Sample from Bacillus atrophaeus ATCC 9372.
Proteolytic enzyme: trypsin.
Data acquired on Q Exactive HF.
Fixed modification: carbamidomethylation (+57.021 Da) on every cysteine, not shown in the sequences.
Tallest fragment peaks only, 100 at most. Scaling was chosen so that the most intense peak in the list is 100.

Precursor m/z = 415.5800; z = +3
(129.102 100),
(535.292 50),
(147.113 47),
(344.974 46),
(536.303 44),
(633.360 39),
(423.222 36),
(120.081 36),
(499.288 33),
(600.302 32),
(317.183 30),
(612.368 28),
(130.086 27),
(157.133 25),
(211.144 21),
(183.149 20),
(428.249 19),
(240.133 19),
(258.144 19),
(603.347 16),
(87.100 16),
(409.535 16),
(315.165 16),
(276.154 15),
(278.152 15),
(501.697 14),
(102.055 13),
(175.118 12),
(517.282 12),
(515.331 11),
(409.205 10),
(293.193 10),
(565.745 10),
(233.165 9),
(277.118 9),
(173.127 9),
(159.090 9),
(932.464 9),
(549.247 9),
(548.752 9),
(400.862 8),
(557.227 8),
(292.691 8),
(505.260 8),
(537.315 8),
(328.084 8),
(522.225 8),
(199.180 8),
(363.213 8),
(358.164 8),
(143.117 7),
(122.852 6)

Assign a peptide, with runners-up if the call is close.
AIKGELPLFEK
ID confidence: firm

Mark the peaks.
y1 at 147.113, y2 at 276.154, y3 at 423.222, y4 at 536.303, y5 at 633.360, y5++ at 317.183, b5 at 499.288, b6 at 612.368, y1-H2O at 129.102, y1-NH3 at 130.086, y2-H2O at 258.144, a2 at 157.133, internal-KGE at 315.165, internal-IKGE at 428.249, immonium E at 102.055, immonium F at 120.081